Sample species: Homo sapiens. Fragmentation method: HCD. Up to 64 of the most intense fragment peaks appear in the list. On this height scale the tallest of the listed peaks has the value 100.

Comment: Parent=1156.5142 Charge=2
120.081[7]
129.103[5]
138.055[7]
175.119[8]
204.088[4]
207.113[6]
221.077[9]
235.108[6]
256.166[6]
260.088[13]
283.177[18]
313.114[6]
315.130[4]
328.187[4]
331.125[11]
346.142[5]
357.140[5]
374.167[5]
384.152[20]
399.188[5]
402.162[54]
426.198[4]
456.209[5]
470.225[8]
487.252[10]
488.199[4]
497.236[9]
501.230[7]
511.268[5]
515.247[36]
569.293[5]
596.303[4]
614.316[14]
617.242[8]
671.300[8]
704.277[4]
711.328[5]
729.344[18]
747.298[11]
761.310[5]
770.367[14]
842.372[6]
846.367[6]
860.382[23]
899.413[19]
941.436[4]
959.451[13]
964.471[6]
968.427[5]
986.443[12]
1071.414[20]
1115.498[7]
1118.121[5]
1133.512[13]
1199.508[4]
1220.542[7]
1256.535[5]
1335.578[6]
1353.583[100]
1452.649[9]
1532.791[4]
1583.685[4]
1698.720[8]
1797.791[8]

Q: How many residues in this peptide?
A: 22 residues in total.

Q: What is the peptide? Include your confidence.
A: SGDAAIVDMVPGKPMC(cam)VESFSD - high

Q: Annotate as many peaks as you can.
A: 120.081 immonium F | 207.113 internal SF-CO | 221.077 y2 | 235.108 internal SF | 256.166 internal AAI | 260.088 b3 | 283.177 internal PGK | 313.114 b4-H2O | 315.130 internal GDAA | 328.187 internal IVD | 331.125 b4 | 346.142 internal VDM | 374.167 a5 | 384.152 b5-H2O | 402.162 b5 | 487.252 a6 | 488.199 internal PMC(cam)V | 497.236 b6-H2O | 511.268 internal PGKPM | 515.247 b6 | 596.303 b7-H2O | 614.316 b7 | 617.242 internal PMC(cam)VE | 671.300 internal PGKPMC(cam) | 704.277 internal PMC(cam)VES | 711.328 b8-H2O | 729.344 b8 | 842.372 b9-H2O | 860.382 b9 | 941.436 b10-H2O | 959.451 b10 | 1071.414 y9 | 1199.508 y10 | 1256.535 y11 | 1335.578 y12-H2O | 1353.583 y12 | 1452.649 y13 | 1583.685 y14 | 1698.720 y15 | 1797.791 y16

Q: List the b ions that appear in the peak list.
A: b3, b4, b5, b6, b7, b8, b9 and b10.

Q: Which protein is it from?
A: Elongation factor 1-alpha 1 (EEF1A1, P68104), residues 396 to 417; the same sequence is also encoded elsewhere (other genes: 1).